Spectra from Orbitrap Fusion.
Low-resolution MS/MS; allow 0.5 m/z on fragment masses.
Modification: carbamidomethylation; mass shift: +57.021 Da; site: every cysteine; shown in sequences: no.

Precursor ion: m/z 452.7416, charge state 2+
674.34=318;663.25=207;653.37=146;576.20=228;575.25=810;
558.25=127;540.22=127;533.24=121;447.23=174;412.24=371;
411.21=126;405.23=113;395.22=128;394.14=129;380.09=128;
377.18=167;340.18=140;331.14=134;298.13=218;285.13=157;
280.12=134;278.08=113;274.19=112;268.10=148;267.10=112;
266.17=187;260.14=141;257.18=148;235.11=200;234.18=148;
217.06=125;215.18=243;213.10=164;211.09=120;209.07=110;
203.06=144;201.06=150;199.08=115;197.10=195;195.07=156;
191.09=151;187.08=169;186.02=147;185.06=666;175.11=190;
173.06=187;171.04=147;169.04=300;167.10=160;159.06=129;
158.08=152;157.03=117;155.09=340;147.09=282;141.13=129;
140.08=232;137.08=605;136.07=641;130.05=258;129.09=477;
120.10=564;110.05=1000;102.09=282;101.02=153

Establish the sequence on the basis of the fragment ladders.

For precursor m/z 452.7416 and charge 2+: neutral mass 903.469 Da.

For the y series, read from the C-terminus and start from water plus a proton (19.018):
y(n) 185.06: +166.04 = a gap of unknown composition
y(n) 298.13: +113.07 = L/I
y(n) 412.24: +114.11 = N
y(n) 575.25: +163.01 = Y
y(n) 674.34: +99.09 = V
What is left from the last y ion to MH+: 230.14 = a gap that fits D + D, or E + T, or M + V (order open)

Sequence with mass gaps: [230.14 Da]VYNL[166.04 Da]. Read L as L or I.

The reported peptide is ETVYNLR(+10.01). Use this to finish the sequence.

Gap 230.14 -> ET (230.090)
Gap 166.04 -> R(+10.01) (166.109)
The whole peptide comes to 903.469 Da, against 903.469 measured.

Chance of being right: 0.99
Assigned peaks:
mz,ion
185.06,y1 +R(+10.01)
298.13,y2 +L
412.24,y3 +N
575.25,y4 +Y
674.34,y5 +V
167.10,y1-H2O
280.12,y2-H2O
558.25,y4-NH3
213.10,b2-H2O
102.09,a1
203.06,a2
136.07,Imm-Y
576.20,y4 isotope